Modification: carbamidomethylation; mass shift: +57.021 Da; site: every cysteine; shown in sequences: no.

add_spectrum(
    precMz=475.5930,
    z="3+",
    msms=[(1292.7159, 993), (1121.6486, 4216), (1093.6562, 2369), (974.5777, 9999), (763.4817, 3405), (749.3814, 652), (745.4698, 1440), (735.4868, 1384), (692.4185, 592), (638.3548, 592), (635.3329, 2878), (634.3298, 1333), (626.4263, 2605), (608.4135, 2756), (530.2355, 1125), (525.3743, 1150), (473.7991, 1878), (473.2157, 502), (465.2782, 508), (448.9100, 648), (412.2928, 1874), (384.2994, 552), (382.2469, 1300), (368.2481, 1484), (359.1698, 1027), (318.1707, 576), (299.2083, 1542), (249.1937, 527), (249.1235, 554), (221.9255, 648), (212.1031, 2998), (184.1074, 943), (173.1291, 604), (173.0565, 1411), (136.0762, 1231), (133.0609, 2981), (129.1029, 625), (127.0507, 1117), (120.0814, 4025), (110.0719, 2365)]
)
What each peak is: imm F at 120.0814 | y2 at 249.1235 | b3 at 299.2083 | a4 at 384.2994 | b4 at 412.2928 | b5 at 525.3743 | b6-H2O at 608.4135 | b6 at 626.4263 | b13++ at 638.3548
Top hit: KGLILTMGSFAGVM
Posterior probability: 0.90
Mass error: +0.3 ppm | Observed mass: 1423.757 Da | Termini: one end was not made by the enzyme | Residues the ladder does not order: K1-L3, M7-G12

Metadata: In terms of species, the sample is from Sordaria macrospora. Digestion: trypsin. Acquisition was done on Q Exactive HF. Processing: isotope clusters collapsed and converted to charge 1; other peaks left as measured.